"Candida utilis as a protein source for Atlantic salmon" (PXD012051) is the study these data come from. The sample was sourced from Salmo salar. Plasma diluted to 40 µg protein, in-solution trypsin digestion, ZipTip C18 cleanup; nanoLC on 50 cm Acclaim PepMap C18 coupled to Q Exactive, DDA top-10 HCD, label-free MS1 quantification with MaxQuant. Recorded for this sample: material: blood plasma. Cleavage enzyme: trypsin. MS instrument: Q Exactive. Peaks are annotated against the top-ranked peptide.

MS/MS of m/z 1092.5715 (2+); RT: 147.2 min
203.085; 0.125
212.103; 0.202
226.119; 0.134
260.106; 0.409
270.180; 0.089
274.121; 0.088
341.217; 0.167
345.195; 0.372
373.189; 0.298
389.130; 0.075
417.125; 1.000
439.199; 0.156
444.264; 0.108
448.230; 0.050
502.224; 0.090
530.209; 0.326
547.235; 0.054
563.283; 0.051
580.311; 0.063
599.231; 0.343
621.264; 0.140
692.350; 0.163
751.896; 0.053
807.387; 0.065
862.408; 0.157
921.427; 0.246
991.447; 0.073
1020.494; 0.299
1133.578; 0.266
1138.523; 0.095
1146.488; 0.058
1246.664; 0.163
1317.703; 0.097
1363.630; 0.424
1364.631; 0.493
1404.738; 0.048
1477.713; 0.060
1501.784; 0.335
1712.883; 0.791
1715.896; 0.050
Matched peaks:
ion	m/z
y4	448.230
y6	692.350
y7	807.387
y8	921.427
y9	1020.494
y10	1133.578
y11	1246.664
y12	1317.703
y13	1404.738
y14	1501.784
y16	1712.883
b2	203.085
b3	260.106
b4	373.189
a4	345.195
internal PN	212.103
internal GLV	270.180
internal AMA	274.121
internal PNPSAL	580.311
Suggested sequence: AMGLVPNPSALLVNDMLAMAR (99%)
Monoisotopic mass: 2183.1265 Da; Precursor error: +0.9 ppm; Bonds covered: 14 of 20; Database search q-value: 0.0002; Peptide ends: one end was not made by the enzyme; Order taken from the database: A1-M2, P6-N7, M16-L17, A18-R21